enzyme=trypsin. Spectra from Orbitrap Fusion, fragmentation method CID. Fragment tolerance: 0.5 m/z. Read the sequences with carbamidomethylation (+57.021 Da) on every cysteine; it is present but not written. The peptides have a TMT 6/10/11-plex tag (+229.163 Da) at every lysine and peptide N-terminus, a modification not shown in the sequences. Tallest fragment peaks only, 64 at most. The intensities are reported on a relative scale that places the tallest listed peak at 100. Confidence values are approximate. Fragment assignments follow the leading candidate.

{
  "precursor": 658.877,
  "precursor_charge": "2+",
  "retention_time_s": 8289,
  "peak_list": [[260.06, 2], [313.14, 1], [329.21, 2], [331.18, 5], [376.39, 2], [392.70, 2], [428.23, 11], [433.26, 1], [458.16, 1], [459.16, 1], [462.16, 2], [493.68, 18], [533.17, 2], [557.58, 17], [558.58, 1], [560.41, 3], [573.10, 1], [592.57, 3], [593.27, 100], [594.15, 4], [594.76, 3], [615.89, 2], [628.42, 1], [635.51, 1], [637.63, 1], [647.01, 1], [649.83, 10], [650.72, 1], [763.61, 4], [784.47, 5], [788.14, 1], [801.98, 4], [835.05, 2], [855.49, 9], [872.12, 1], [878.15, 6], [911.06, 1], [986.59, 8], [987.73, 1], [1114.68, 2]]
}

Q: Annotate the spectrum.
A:
y3+: 331.18
y4+: 462.16
b3+: 557.58
b3+ iso1: 558.58
precursor-H2O++: 649.83
b5+: 784.47
b6+: 855.49
b7+: 986.59
b7+ iso1: 987.73

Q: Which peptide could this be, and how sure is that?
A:
  VEVVQAMQAL (secure)

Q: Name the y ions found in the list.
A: y3 and y4.

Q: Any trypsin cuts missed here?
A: No site was missed.

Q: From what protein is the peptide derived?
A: Coatomer subunit gamma (PAPYR_2264, A0ABQ8UPY7), residues 455 to 464.